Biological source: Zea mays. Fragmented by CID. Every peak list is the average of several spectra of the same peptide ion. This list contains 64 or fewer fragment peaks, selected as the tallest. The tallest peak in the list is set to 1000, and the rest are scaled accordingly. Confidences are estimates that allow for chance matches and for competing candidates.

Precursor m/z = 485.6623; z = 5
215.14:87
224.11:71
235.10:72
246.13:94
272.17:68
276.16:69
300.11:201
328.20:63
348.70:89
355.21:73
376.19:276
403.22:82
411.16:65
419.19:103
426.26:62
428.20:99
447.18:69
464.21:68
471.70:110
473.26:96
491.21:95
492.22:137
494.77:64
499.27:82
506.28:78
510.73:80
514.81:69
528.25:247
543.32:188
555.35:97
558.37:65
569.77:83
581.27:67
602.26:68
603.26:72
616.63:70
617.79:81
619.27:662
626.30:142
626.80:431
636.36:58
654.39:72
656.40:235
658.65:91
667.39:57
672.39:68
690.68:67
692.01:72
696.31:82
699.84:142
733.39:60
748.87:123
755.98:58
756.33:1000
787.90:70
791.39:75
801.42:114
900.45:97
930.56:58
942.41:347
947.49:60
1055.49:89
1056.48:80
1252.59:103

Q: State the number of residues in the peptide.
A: The peptide is 20 residues long.

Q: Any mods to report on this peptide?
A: Nope.

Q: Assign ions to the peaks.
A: 376.19 y3; 491.21 y4; 619.27 y5; 756.33 y6; 942.41 y7; 471.70 y7 2+; 1055.49 y8; 528.25 y8 2+; 626.30 y10 2+; 699.84 y11 2+; 499.27 y12 3+; 690.68 y17 3+; 733.39 y18 3+; 654.39 b6; 801.42 b7; 602.26 y5-NH3; 617.79 y10-NH3 2+; 636.36 b6-H2O; 300.11 internal PSD; 426.26 internal LKPS; 428.20 internal KPSD; 447.18 internal PSDF; 1056.48 y8 M+1

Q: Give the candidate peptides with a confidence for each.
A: ILKPSDFKPFPVLWHQDNSR
How sure: 99%

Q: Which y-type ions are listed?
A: y3, y4, y5, y6, y7, y8, y10, y11, y12, y17 and y18.

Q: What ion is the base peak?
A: m/z 756.33 is identified as y6, representing the last 6 residues (HQDNSR), charge 1+.